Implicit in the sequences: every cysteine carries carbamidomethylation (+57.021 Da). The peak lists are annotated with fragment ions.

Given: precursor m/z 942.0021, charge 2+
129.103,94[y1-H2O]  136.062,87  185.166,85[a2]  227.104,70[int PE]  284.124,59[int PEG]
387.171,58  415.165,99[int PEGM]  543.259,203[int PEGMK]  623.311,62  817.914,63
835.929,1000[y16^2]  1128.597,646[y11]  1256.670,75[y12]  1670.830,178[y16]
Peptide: VIPEGMKPIANEGLSAEK
Match probability: 60%
Neutral mass: 1881.990 Da

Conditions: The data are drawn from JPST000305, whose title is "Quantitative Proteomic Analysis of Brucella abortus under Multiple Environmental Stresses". Organism: Brucella abortus. The sample: strain: 104-M; material: cells. The protease here was trypsin. Acquired on Q Exactive.